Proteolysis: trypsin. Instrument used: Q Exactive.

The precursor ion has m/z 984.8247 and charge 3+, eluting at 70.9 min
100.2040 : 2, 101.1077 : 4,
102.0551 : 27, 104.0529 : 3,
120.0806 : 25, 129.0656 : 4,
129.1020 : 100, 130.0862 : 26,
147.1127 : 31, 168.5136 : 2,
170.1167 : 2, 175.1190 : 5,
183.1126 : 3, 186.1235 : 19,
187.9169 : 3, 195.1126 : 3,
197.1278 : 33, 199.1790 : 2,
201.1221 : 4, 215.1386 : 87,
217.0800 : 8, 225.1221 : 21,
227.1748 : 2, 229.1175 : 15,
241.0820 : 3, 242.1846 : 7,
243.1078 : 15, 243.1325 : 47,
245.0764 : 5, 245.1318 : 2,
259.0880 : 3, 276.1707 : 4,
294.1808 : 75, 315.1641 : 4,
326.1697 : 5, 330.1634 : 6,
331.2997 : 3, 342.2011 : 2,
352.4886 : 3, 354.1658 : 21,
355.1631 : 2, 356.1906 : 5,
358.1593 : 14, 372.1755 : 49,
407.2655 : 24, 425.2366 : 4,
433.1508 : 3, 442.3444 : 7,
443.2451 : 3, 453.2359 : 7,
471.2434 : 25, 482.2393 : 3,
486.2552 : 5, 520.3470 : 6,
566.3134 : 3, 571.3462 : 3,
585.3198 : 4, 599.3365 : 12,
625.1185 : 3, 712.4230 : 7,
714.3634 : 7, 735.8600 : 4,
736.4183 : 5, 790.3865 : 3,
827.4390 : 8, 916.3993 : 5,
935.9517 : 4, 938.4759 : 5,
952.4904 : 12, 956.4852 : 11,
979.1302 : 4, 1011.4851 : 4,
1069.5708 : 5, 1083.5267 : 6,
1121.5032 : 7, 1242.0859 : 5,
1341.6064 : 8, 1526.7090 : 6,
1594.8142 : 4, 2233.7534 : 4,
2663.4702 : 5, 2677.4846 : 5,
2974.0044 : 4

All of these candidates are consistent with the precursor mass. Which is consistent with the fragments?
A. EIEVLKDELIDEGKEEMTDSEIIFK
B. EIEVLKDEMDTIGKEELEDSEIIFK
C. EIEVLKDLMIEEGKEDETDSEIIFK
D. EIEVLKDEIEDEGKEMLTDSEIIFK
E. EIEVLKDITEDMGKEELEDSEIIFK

Answer: A, EIEVLKDELIDEGKEEMTDSEIIFK.

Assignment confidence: 99%
Matched peaks: [(101.1077, "immonium K"), (102.0551, "a(1)"), (104.0529, "immonium M"), (120.0806, "immonium F"), (129.1020, "y(1)-H2O"), (130.0862, "y(1)-NH3"), (147.1127, "y(1)"), (186.1235, "internal GK"), (199.1790, "internal LI-CO"), (201.1221, "internal EV-CO"), (215.1386, "a(2)"), (217.0800, "internal TD"), (225.1221, "b(2)-H2O"), (227.1748, "internal LI"), (229.1175, "internal EV"), (242.1846, "internal LK"), (243.1325, "b(2)"), (245.0764, "internal DE"), (276.1707, "y(2)-H2O"), (294.1808, "y(2)"), (315.1641, "internal EGK"), (330.1634, "internal SEI"), (342.2011, "internal IEV"), (354.1658, "b(3)-H2O"), (358.1593, "internal DEL"), (372.1755, "b(3)"), (407.2655, "y(3)"), (433.1508, "internal TDSE"), (443.2451, "a(4)"), (453.2359, "b(4)-H2O"), (471.2434, "b(4)"), (486.2552, "internal LKDE"), (520.3470, "y(4)"), (566.3134, "b(5)-H2O"), (712.4230, "b(6)"), (736.4183, "y(6)"), (827.4390, "b(7)"), (938.4759, "b(8)-H2O"), (952.4904, "y(8)"), (956.4852, "b(8)"), (979.1302, "prec-NH3+++"), (1069.5708, "b(9)"), (1083.5267, "y(9)"), (1341.6064, "y(11)"), (1526.7090, "y(13)"), (1594.8142, "b(14)-NH3")]